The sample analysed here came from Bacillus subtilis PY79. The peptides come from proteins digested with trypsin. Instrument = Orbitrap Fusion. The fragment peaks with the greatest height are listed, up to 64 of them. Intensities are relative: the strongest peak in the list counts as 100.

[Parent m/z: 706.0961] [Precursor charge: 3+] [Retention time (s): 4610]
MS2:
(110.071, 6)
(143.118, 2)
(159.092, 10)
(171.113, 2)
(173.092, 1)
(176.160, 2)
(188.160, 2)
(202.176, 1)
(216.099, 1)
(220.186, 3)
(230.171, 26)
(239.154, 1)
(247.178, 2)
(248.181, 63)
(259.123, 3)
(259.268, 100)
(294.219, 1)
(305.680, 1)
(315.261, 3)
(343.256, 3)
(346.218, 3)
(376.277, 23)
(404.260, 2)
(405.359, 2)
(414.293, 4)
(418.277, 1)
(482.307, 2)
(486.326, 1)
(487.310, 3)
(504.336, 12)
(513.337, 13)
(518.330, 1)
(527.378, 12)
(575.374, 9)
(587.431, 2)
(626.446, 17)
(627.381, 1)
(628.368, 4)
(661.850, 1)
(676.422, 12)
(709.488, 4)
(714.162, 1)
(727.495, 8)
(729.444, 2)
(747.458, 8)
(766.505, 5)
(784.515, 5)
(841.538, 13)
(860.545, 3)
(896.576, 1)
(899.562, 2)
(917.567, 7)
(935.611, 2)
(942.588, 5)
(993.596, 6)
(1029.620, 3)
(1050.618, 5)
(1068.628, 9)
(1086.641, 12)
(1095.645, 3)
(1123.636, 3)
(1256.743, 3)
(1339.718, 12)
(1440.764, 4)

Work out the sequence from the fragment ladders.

Taking the precursor at m/z 706.0961 with its charge of 3+, we get a neutral mass of 2115.266 Da.

Beginning at water plus a proton (19.018), read the y ions from the C-terminus:
y1 376.277: +357.259 = K(+229.16)
y2 504.336: +128.059 = Q
y3 575.374: +71.038 = A
y4 676.422: +101.048 = T
y5 747.458: +71.036 = A
y6 860.545: +113.087 = L/I
y7 917.567: +57.022 = G
What remains between the final y ion and the whole peptide (MH+)? 1198.71 = residues left unassigned

With a proton (1.007) as the starting point, the b ladder from the N-terminus reads:
b1 343.256: +342.249 = L/I with the terminal +229.16
b2 414.293: +71.037 = A
b3 527.378: +113.085 = L/I
b4 626.446: +99.068 = V
b5 727.495: +101.049 = T
b6 784.515: +57.020 = G
b7 841.538: +57.023 = G
b8 942.588: +101.050 = T
b9 1029.620: +87.032 = S
b10 1086.641: +57.021 = G
b12 1256.743: +170.102 = a gap that fits A + V, or G + L/I (order open)

From b 1086.641, y 917.567 and the neutral mass: 113.07 = L/I

The matching sequence is (+229.16)-IALVTGGTSGIGLATAQK(+229.16), which has a calculated mass of 2115.267 Da. The masses do not tell L from I, so that choice is not read from the ladders.

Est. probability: 99%
Matched peaks: y1 at 376.277, y2 at 504.336, y3 at 575.374, y4 at 676.422, y5 at 747.458, y6 at 860.545, y7 at 917.567, b1 at 343.256, b2 at 414.293, b3 at 527.378, b4 at 626.446, b5 at 727.495, b6 at 784.515, b7 at 841.538, b8 at 942.588, b9 at 1029.620, b10 at 1086.641, b12 at 1256.743, y2-18 at 486.326, y2-17 at 487.310, y5-18 at 729.444, y7-18 at 899.562, b5-18 at 709.488, b6-18 at 766.505, b10-18 at 1068.628, a1 at 315.261, internal TGG at 216.099, whole tag at 230.171